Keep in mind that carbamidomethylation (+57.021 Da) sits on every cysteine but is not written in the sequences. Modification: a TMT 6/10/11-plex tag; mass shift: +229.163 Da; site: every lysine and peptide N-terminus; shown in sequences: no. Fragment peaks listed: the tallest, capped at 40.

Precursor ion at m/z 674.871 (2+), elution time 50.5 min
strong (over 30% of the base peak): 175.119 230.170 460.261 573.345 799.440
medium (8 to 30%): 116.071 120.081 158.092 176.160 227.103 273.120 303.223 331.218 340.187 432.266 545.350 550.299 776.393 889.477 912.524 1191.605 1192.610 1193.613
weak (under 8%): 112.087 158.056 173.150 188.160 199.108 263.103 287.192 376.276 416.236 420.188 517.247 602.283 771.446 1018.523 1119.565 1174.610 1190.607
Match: TELPELFDR
How sure: near certain, 99%
Next best: -
Mods: only the fixed ones | Explained intensity: 83% | Bond coverage: 6 of 8 | Protein: Tyrosine--tRNA ligase, mitochondrial (Yars2, Q8BYL4) | Position in protein: 53-61 | Precursor neutral mass: 1347.727 Da
Fragment annotation: 112.09 imm. R-NH3, 120.08 imm. F, 158.09 y1-NH3, 175.12 y1, 199.11 int PE-CO, 227.10 int PE, 230.17 whole tag, 263.10 int FD, 273.12 y2-NH3, 303.22 a1, 331.22 b1, 340.19 int ELP, 420.19 y3-NH3, 432.27 a2, 460.26 b2, 545.35 a3, 550.30 y4, 573.35 b3, 602.28 int PELFD, 771.45 a5, 776.39 y6, 799.44 b5, 889.48 y7, 912.52 b6, 1018.52 y8, 1174.61 b8

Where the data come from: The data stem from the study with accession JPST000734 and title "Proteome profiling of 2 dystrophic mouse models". Species of origin: Mus musculus. Recorded for this sample: strain: C57BL/6 background; material: tibialis anterior muscle; health: mixed: healthy and Duchenne muscular dystrophy models; time: 80 weeks of age; multiplexed genotypes: wild type, mdx, mdx52 (3 mice each); fraction: IEF fraction 25. Proteins were subjected to digestion with trypsin. For these measurements the instrument was Q Exactive and fragmentation was done by HCD.